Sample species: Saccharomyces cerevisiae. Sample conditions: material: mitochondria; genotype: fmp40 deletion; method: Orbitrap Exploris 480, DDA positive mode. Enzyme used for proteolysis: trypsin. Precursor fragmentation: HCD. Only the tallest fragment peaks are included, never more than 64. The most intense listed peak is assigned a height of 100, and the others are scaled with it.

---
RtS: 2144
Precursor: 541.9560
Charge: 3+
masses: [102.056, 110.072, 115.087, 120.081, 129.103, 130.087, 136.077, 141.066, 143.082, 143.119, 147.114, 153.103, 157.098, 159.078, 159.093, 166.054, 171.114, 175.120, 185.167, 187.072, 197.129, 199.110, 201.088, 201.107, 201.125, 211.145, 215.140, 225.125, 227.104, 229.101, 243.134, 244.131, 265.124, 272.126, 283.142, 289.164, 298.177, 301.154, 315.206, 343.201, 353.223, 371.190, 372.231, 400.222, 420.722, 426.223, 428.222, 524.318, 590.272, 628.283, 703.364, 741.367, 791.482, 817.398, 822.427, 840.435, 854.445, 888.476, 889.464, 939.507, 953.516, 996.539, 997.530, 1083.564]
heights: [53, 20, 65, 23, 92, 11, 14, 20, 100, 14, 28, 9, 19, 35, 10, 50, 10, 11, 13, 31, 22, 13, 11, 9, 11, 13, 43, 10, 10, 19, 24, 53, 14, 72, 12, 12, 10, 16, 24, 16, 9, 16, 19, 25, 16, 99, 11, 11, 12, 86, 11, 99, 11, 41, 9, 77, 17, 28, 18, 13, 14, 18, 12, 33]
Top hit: AAEIGVSGVVLSN[Deamidated]HGGR 0.98
Mods: deamidation on N13
Chemical formula: C68H114N22O24
Calculated monoisotopic mass: 1622.8376 Da
Backbone bonds with an ion: 10 of 16
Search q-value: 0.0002
Protein: L-lactate dehydrogenase (cytochrome) (CYB2, P00175)
Position in protein: 440-456
Taxon: Saccharomyces cerevisiae
Precursor neutral mass: 1622.846 Da
Assignments: {"b2": 143.082, "y4": 426.223, "y7": 741.367, "GV-CO internal": 129.103, "y6": 628.283, "y8": 840.435, "b3": 272.126, "a2": 115.087, "imm. E": 102.056, "a3": 244.131, "EI-CO internal": 215.140, "y11": 1083.564, "EI internal": 243.134, "imm. H": 110.072, "GV internal": 157.098, "VSGV internal": 343.201, "GVSG internal": 301.154, "y8 2+": 420.722, "y7 2+": 371.190, "IG-CO internal": 143.119, "y9": 939.507, "y3": 289.164, "AE internal": 201.088, "LS internal": 201.125, "y1": 175.120, "EI-H2O internal": 225.125, "IG internal": 171.114, "y8-H2O": 822.427}